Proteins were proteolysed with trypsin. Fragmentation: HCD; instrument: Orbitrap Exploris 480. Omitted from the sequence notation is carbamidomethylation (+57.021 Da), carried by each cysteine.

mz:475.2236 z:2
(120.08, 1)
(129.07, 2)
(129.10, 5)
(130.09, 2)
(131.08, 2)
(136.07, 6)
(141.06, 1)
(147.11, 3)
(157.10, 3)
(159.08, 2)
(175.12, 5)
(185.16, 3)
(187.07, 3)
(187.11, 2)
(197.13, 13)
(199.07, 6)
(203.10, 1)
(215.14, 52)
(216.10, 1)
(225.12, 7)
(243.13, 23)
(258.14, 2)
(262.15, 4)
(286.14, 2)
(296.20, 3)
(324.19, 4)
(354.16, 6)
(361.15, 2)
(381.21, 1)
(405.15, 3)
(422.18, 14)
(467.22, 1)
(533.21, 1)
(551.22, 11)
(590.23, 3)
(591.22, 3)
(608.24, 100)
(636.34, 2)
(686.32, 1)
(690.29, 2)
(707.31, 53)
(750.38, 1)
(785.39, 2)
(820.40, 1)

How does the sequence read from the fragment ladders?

With m/z 475.2236 and charge 2+, the precursor has a neutral mass of 948.433 Da.

Reading the y ions from the C-terminus, with water plus a proton (19.018) as the start:
y1 175.12: +156.10 = R
y2 262.15: +87.03 = S
y3 422.18: +160.03 = C(+57.02)
y4 551.22: +129.04 = E
y5 608.24: +57.02 = G
y6 707.31: +99.07 = V
y7 820.40: +113.09 = L/I
How far from the last y ion to MH+? 129.04 = E

The matching peptide is ELVGECSR; 948.433 Da is its calculated mass. The ladders do not distinguish L from I.

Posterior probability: 0.99
Fragment annotation: 129.10 [VG-CO internal]; 157.10 [VG internal]; 159.08 [GE-CO internal]; 175.12 [y1]; 187.07 [GE internal]; 215.14 [a2]; 225.12 [b2-H2O]; 243.13 [b2]; 262.15 [y2]; 286.14 [VGE internal]; 324.19 [b3-H2O]; 354.16 [y6++]; 381.21 [b4-H2O]; 405.15 [y3-NH3]; 422.18 [y3]; 533.21 [y4-H2O]; 551.22 [y4]; 590.23 [y5-H2O]; 591.22 [y5-NH3]; 608.24 [y5]; 707.31 [y6]; 820.40 [y7]